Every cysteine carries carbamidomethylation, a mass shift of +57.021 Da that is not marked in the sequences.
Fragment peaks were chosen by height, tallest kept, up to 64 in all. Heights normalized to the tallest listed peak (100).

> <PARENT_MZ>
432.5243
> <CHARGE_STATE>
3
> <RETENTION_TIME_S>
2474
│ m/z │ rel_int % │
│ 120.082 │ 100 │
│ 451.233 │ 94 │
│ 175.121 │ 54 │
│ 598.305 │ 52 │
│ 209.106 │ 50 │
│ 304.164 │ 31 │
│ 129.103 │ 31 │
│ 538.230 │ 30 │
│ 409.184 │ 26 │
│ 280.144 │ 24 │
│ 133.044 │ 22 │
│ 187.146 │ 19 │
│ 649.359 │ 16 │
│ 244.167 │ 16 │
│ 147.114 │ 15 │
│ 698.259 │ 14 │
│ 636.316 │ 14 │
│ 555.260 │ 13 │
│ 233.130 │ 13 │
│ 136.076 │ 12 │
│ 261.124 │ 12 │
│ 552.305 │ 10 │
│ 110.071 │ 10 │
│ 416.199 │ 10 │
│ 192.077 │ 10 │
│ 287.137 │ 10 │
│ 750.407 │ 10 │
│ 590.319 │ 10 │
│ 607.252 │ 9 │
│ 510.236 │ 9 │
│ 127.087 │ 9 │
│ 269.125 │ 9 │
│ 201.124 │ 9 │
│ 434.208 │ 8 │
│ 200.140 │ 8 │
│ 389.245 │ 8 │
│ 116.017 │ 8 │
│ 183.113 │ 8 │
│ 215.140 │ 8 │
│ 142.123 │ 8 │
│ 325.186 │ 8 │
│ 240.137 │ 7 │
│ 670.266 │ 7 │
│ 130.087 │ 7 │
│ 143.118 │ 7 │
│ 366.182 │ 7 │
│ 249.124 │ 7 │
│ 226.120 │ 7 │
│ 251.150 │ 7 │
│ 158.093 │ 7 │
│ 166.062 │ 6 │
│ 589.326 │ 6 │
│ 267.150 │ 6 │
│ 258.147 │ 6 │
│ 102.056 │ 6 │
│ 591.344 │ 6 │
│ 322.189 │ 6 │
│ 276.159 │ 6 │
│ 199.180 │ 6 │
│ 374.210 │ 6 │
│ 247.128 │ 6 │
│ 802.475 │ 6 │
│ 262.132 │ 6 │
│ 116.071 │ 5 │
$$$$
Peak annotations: 102.06: imm E; 110.07: imm H; 120.08: imm F; 133.04: imm C(cam); 158.09: y1-NH3+; 175.12: y1+; 209.11: b2+; 226.12: y3++; 262.13: b3-H2O+; 280.14: b3+; 287.14: y2-NH3+; 304.16: y2+; 409.18: b4+; 434.21: y3-NH3+; 451.23: y3+; 510.24: a5+; 538.23: b5+; 598.31: y4+; 670.27: a6+; 698.26: b6+
Candidate: AHAEECFFER
Confidence in the match: 99%
Modifications: only the fixed ones
Molecular formula: C56H78N16O18S
Share of listed intensity explained: 58%
Cleavages seen: 8 of 9
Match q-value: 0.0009
Protein match: Transmembrane emp24 domain-containing protein 2 (TMED2, Q15363)
Species: Homo sapiens
Precursor neutral mass: 1294.551 Da

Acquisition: The sample was prepared from Homo sapiens. Sample conditions: strain: RKO; material: cell lysate; health: colorectal cancer; treatment: glyceraldehyde 3-phosphate. Proteins were digested with trypsin. Spectra from Orbitrap Fusion Lumos, fragmentation method HCD.